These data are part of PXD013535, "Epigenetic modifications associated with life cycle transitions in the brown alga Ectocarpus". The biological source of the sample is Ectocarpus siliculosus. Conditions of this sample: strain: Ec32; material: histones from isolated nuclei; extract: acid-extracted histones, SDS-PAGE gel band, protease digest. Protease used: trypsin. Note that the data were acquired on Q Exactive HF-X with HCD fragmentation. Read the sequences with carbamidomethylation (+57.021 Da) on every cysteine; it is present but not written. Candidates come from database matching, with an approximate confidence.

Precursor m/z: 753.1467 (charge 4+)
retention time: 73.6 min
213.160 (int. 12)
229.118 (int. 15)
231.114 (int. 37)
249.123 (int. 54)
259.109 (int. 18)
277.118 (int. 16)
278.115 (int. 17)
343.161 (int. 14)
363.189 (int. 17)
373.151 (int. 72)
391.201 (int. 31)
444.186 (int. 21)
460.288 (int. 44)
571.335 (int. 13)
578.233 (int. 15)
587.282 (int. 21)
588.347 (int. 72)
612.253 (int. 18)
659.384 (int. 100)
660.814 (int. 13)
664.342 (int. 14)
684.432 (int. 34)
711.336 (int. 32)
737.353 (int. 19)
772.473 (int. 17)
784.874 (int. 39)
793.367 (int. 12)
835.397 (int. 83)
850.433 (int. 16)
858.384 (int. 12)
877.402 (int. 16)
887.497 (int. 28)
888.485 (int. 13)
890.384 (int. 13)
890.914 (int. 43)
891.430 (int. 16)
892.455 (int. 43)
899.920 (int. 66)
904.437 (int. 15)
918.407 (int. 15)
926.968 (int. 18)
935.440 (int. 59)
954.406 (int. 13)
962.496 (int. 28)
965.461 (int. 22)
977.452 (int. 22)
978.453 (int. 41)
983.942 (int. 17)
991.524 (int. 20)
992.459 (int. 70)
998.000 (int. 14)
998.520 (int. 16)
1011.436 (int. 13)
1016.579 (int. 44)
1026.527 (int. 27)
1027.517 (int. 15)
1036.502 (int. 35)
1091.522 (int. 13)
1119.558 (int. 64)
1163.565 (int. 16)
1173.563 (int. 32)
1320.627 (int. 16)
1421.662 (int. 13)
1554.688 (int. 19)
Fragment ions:
- 213.16: b2
- 460.29: y4
- 588.35: y5
- 659.38: y6
- 684.43: b6
- 772.47: y7
- 887.50: y8
- 926.97: b18++
- 962.50: b19++
- 998.00: b20++
- 998.52: y10-NH3
- 1026.53: b21++
- 1119.56: b23++
- 1163.57: y24++
Interpretation: VLTEKLPEDYASVAHAGAAAGADLAQSVVR (confidence 0.90)
Modifications: none; Molecular formula: C131H213N37O44; Cleavages seen: 11 of 29; Protein match: Mitochondrial phosphate carrier protein (Esi_0000_0547, D8LBM7); Taxon: Ectocarpus siliculosus; Precursor neutral mass: 3008.558 Da; Order taken from the database: V1-L2, T3-L6, P7-A18, S27-R30
Probable second peptide in the scan: EFNAETFTFHADICTLSEK [z=3] - b2 277.12, y3 363.19, y6 737.35, y7 850.43, y8 965.46, y9 1036.50, y10 1173.56, y11 1320.63